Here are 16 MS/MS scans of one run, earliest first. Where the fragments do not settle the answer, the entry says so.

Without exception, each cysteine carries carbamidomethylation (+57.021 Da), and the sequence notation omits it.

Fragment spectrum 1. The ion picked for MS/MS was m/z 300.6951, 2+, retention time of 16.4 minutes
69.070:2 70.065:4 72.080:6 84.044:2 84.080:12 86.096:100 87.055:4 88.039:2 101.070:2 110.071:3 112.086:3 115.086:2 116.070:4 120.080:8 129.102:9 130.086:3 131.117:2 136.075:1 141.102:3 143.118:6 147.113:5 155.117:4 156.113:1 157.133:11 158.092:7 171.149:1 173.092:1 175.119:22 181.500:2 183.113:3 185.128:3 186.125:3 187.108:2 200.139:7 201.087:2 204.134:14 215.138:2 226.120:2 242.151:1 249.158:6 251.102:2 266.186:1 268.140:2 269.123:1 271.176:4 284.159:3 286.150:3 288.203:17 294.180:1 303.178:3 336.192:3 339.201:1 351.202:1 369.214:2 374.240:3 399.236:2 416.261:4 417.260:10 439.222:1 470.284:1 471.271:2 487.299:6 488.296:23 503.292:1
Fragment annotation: none
Possible identities: unassigned

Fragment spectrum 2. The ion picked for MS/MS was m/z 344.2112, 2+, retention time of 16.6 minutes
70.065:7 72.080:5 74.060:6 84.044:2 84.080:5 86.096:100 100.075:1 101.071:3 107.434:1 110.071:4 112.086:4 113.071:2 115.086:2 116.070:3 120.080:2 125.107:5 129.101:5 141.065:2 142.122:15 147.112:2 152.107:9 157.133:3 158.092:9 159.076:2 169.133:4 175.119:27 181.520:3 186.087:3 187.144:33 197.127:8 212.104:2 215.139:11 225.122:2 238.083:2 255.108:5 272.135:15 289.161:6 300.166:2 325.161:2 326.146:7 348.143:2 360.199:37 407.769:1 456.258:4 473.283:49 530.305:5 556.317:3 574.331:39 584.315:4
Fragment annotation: none
Possible identities: none found

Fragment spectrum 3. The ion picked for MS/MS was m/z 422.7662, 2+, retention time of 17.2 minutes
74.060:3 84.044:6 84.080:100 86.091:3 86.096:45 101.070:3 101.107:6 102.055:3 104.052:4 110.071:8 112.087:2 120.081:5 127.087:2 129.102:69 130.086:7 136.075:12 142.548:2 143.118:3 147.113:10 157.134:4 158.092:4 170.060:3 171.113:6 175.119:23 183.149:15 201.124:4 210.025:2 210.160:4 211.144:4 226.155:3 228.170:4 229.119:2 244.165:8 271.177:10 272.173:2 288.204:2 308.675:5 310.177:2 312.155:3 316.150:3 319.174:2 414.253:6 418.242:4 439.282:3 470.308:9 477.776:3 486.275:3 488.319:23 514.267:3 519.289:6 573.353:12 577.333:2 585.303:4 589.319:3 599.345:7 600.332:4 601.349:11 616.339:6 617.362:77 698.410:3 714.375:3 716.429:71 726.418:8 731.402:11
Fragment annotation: 175.119 is y1 | 288.204 is y2 | 488.319 is y4 | 617.362 is y5 | 716.429 is y6 | 228.170 is b2 | 158.092 is y1-NH3 | 271.177 is y2-NH3 | 470.308 is y4-H2O | 599.345 is y5-H2O | 600.332 is y5-NH3 | 210.160 is b2-H2O | 211.144 is b2-NH3 | 101.107 is a1 | 414.253 is precursor-NH3^2 | 201.124 is int. SI | 229.119 is int. VE | 316.150 is int. VES | 84.044 is immonium E-H2O | 84.080 is immonium K-NH3 | 86.096 is immonium L/I | 102.055 is immonium E | 112.087 is immonium R-NH3
Possible identities:
1) KVESILR (0.95)

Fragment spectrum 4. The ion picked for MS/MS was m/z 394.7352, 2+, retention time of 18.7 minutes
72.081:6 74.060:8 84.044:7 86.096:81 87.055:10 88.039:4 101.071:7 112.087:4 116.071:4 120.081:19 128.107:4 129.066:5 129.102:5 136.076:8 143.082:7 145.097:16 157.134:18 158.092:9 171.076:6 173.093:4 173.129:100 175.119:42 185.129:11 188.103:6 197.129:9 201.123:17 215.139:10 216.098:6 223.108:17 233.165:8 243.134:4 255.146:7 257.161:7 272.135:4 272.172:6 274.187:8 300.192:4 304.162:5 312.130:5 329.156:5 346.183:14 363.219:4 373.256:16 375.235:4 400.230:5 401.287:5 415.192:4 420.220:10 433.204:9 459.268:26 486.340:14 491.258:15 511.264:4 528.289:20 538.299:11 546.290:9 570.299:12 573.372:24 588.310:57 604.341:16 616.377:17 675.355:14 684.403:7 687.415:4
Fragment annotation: 175.119 is y1 | 274.187 is y2 | 373.256 is y3 | 486.340 is y4 | 573.372 is y5 | 216.098 is b2 | 158.092 is y1-NH3 | 257.161 is y2-NH3 | 87.055 is a1 | 188.103 is a2 | 300.192 is int. SLV | 72.081 is immonium V | 74.060 is immonium T | 86.096 is immonium L/I | 112.087 is immonium R-NH3
Possible identities:
1) NTSLVVR (0.80)

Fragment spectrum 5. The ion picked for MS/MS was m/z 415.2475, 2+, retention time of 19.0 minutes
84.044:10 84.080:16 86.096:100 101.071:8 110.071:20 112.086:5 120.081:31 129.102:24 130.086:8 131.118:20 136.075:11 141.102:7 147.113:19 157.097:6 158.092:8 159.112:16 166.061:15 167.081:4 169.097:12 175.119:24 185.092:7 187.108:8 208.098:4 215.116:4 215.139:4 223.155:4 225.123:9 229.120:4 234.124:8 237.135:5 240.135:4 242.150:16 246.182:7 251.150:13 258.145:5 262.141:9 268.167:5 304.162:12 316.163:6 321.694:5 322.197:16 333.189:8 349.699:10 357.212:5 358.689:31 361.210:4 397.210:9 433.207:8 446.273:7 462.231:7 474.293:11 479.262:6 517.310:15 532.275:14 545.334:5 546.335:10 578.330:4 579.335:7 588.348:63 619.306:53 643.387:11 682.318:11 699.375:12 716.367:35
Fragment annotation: 175.119 is y1 | 333.189 is y3 | 446.273 is y4 | 517.310 is y5 | 588.348 is y6 | 242.150 is b2 | 158.092 is y1-NH3 | 215.116 is y2-NH3 | 316.163 is y3-NH3 | 699.375 is y7-NH3 | 349.699 is y7-H2O^2 | 225.123 is b2-NH3 | 357.212 is int. AAIT | 84.044 is immonium Q-NH3 | 86.096 is immonium L/I | 101.071 is immonium Q | 112.086 is immonium R-NH3
Possible identities:
1) LQAAITGR (0.90)

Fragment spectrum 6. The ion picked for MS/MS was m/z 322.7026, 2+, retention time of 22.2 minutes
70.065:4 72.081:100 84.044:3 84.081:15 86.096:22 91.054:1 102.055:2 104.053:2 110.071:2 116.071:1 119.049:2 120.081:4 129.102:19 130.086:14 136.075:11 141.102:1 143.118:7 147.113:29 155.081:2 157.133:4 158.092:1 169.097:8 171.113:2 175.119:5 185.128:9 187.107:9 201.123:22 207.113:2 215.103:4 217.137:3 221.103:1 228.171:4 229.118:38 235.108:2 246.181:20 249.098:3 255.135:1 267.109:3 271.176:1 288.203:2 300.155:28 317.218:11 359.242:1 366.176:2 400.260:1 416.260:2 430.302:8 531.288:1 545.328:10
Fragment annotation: none
Possible identities: no reliable match

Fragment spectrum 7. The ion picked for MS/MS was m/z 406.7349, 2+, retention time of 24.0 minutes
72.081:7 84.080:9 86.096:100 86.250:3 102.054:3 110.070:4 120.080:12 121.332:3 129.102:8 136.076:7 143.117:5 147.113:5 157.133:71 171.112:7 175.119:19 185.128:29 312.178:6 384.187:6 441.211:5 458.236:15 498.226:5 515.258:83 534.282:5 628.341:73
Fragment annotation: 175.119 is y1 | 458.236 is y4 | 515.258 is y5 | 628.341 is y6 | 185.128 is b2 | 384.187 is y3-NH3 | 441.211 is y4-NH3 | 498.226 is y5-NH3 | 157.133 is a2 | 143.117 is int. LG-CO | 171.112 is int. LG | 86.096 is immonium L/I | 102.054 is immonium E
Possible identities:
1) ALLGGPER (0.90)

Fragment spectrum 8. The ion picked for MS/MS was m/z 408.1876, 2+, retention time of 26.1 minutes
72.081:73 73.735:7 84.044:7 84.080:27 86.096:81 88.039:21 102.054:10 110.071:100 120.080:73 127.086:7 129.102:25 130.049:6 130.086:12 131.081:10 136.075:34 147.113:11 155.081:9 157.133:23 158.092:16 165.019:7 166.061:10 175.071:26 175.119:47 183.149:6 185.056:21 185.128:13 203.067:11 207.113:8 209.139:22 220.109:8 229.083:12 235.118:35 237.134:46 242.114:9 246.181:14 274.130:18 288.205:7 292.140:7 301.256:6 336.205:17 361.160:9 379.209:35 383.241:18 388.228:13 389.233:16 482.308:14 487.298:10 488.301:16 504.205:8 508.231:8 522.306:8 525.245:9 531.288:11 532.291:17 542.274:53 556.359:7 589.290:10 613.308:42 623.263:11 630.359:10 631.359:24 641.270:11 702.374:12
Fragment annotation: 175.119 is y1 | 379.209 is y3 | 542.274 is y4 | 613.308 is y5 | 203.067 is b2 | 158.092 is y1-NH3 | 525.245 is y4-NH3 | 185.056 is b2-H2O | 88.039 is a1 | 175.071 is a2 | 120.080 is immonium F | 136.075 is immonium Y
Possible identities:
1) DSAYGFR (0.70)

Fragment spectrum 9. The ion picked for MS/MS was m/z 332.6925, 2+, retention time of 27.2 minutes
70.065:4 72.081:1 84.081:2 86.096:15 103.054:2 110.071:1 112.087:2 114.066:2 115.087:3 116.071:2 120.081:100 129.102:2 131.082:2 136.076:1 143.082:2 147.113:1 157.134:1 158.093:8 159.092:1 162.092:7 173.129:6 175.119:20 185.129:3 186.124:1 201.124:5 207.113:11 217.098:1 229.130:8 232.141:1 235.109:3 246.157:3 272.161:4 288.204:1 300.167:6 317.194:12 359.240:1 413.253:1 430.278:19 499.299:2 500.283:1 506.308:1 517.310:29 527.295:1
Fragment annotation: none
Possible identities: no confident match

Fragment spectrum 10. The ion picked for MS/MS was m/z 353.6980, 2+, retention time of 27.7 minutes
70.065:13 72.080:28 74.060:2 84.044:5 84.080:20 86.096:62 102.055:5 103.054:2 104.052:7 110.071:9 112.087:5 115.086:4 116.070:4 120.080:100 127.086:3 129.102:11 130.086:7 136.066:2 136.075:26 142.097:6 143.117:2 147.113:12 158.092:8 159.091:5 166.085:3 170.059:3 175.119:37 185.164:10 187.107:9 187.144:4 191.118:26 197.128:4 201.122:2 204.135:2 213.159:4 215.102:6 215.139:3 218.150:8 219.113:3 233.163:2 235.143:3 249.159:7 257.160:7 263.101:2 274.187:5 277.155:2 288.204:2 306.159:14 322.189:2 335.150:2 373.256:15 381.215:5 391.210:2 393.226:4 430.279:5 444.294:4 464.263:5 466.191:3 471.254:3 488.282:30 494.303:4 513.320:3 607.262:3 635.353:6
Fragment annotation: 147.113 is y1 | 218.150 is y2 | 488.282 is y6 | 635.353 is y7 | 219.113 is b2 | 129.102 is y1-H2O | 130.086 is y1-NH3 | 201.122 is y2-NH3 | 257.160 is y3-H2O | 471.254 is y6-NH3 | 191.118 is a2 | 84.080 is immonium K-NH3 | 120.080 is immonium F
Possible identities:
1) AFAAAGAK (0.35)

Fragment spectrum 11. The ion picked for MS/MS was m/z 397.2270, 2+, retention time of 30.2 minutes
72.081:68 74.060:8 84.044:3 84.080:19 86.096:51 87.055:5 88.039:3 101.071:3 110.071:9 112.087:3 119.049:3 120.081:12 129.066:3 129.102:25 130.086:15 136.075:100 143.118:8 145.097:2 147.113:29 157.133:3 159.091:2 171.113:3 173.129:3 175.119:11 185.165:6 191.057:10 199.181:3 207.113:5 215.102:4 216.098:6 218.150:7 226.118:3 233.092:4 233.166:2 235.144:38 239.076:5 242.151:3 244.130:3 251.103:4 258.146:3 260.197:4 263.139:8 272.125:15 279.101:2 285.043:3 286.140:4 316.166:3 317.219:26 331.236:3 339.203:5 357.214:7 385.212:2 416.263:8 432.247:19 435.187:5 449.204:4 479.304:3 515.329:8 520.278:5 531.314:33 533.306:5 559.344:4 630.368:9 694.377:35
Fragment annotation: 147.113 is y1 | 260.197 is y2 | 317.219 is y3 | 432.247 is y4 | 531.314 is y5 | 694.377 is y6 | 263.139 is b2 | 129.102 is y1-H2O | 130.086 is y1-NH3 | 235.144 is a2 | 143.118 is int. GL-CO | 171.113 is int. GL | 215.102 is int. VD | 272.125 is int. VDG | 286.140 is int. DGL | 435.187 is int. YVDG | 72.081 is immonium V | 84.080 is immonium K-NH3 | 86.096 is immonium L/I | 88.039 is immonium D | 136.075 is immonium Y
Possible identities:
1) VYVDGLK (0.95)

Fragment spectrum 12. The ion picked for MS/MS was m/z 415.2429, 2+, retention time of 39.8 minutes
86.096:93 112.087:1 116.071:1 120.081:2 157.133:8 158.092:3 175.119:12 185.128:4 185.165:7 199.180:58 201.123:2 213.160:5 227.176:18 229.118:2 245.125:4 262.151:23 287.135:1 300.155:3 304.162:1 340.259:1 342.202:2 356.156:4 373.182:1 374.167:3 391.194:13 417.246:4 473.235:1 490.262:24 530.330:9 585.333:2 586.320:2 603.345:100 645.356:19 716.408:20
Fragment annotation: 175.119 is y1 | 304.162 is y2 | 417.246 is y3 | 227.176 is b2 | 158.092 is y1-NH3 | 287.135 is y2-NH3 | 199.180 is a2 | 300.155 is int. IEG | 86.096 is immonium L/I | 112.087 is immonium R-NH3
Possible identities:
1) LIEGIER (0.60)
Likely also present: LILVESR/2 at m/z 415.26, with 262.151 is y2 | 340.259 is b3 | 391.194 is y3 | 490.262 is y4 | 603.345 is y5

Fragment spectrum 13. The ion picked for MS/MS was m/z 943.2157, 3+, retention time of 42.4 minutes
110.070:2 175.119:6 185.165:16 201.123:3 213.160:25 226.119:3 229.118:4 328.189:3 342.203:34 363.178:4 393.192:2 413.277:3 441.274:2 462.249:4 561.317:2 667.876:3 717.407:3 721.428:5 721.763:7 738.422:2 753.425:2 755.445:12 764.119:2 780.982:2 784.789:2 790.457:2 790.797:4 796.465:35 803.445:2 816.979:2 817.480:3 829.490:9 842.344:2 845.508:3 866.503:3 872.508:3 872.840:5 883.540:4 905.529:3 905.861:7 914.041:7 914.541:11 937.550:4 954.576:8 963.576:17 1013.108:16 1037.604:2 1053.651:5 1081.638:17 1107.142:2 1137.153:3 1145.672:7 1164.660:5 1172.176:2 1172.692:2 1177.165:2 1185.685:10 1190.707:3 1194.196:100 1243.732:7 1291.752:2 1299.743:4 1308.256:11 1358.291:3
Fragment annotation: 175.119 is y1 | 1081.638 is y19^2 | 1243.732 is y22^2 | 829.490 is y22^3 | 905.529 is y24^3 | 229.118 is b2 | 342.203 is b3 | 1291.752 is y23-NH3^2 | 201.123 is a2 | 937.550 is precursor-NH3^3 | 110.070 is immonium H | 905.861 is y24^3+i
Possible identities:
1) LDLLPNQLKTALSVQMPLRAHVLTR (0.60)

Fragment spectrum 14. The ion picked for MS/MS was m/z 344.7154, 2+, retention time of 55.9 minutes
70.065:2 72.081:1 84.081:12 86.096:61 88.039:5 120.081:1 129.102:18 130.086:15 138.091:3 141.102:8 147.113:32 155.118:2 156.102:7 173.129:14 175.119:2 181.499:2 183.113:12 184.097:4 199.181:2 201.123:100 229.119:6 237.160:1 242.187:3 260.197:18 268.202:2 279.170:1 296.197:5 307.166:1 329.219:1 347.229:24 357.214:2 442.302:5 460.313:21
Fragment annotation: none
Possible identities: not identified

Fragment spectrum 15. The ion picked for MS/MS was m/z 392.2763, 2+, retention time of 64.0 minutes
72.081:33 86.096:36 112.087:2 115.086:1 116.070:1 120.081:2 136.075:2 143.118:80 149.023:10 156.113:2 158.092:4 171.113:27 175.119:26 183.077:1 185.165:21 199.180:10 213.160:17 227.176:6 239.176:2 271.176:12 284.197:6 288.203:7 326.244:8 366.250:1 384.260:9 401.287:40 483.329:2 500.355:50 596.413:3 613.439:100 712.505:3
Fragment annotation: 175.119 is y1 | 288.203 is y2 | 401.287 is y3 | 500.355 is y4 | 613.439 is y5 | 712.505 is y6 | 171.113 is b2 | 284.197 is b3 | 158.092 is y1-NH3 | 271.176 is y2-NH3 | 384.260 is y3-NH3 | 483.329 is y4-NH3 | 596.413 is y5-NH3 | 143.118 is a2 | 185.165 is int. VL-CO | 199.180 is int. LL-CO | 213.160 is int. VL | 227.176 is int. LL | 326.244 is int. LVL | 72.081 is immonium V | 86.096 is immonium L/I | 112.087 is immonium R-NH3
Possible identities:
1) AVLVLLR (0.90)
2) AVIVLLR (0.05)
Leucine and isoleucine cannot be told apart here.

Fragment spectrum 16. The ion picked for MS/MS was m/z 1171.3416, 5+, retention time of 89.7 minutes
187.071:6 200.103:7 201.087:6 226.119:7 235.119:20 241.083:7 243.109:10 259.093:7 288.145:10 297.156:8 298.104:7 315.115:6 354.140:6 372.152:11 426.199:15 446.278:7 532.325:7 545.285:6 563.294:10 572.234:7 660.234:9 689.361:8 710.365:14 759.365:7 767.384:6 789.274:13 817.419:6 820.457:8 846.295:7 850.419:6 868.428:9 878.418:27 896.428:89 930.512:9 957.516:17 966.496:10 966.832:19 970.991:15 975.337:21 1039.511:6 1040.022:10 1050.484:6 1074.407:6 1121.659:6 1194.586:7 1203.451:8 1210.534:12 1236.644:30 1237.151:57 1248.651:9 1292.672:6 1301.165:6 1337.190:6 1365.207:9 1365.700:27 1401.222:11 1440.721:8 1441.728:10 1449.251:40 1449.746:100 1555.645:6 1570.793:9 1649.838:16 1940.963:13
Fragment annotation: none
Possible identities: not identified

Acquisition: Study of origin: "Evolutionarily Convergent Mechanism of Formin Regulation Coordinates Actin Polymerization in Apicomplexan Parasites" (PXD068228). Material from Toxoplasma gondii ME49 was analysed. Conditions of this sample: strain: ME49; extract: in-gel tryptic digest. Proteins were digested with trypsin. Instrument used: Orbitrap Eclipse.